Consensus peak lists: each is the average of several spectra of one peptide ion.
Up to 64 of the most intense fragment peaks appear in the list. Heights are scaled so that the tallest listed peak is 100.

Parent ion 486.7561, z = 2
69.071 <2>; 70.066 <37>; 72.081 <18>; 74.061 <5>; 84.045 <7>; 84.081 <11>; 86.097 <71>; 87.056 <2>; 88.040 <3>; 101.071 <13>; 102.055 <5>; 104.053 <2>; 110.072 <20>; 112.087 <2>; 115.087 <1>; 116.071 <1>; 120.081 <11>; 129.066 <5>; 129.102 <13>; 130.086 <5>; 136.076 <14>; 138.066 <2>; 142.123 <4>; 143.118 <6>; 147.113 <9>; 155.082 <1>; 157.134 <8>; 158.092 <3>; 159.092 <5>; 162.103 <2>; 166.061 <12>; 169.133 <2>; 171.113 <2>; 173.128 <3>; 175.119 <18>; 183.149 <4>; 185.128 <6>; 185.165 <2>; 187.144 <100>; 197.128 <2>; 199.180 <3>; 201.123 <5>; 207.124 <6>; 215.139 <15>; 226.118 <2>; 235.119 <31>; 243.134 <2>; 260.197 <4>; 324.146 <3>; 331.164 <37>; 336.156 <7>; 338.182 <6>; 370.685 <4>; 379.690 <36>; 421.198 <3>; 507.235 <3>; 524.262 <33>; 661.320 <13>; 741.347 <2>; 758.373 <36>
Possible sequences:
- TIPHWYR (almost certain, 99%)
Modified residues: none
Formula: C47H65N13O10
Intensity explained: 73%
Bonds covered: 5 of 6
Protein: Esterase FrsA (frsA, P04335)
Residues: 43-49
Explained peaks: y1 175.119, y2 338.182, y3 524.262, y4 661.320, y4++ 331.164, y5 758.373, y5++ 379.690, b2 215.139, y1-NH3 158.092, y3-NH3 507.235, y5-NH3 741.347, b2-H2O 197.128, a1 74.061, a2 187.144, int PH-CO 207.124, int PH 235.119, int HW 324.146, int PHW 421.198, Imm-P 70.066, Imm-L/I 86.097, Imm-H 110.072, Imm-R-NH3 112.087, Imm-Y 136.076, Imm-W 159.092

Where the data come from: Biological source: Escherichia coli. The spectra were recorded with HCD fragmentation.